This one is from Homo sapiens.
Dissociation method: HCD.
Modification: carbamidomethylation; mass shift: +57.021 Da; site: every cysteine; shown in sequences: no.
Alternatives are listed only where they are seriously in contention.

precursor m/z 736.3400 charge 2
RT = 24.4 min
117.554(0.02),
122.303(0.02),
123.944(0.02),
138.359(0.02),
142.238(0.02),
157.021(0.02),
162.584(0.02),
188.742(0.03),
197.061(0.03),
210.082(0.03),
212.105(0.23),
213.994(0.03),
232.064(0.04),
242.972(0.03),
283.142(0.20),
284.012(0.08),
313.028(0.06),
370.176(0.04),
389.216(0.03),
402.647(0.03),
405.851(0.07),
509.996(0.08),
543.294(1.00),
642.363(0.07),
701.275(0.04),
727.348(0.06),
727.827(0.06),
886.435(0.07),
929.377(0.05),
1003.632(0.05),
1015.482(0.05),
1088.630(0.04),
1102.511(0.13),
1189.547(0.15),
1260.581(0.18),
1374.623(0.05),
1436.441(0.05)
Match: PNASSEDEVPGGQGK, probability 99%
Molecular formula: C59H94N18O26
Monoisotopic mass: 1470.6587 Da
Matched intensity: 74%
Protein's organism: Homo sapiens
Measured neutral mass: 1470.665 Da
Ion assignments: 543.294 = y6 | 212.105 = b2 | 283.142 = b3 | 1260.581 = y13 | 1189.547 = y12 | 1102.511 = y11 | 886.435 = y9 | 642.363 = y7 | 727.827 = precursor-NH3²⁺ | 727.348 = precursor-H2O²⁺ | 1374.623 = y14 | 1015.482 = y10 | 701.275 = b7 | 370.176 = b4 | 389.216 = y4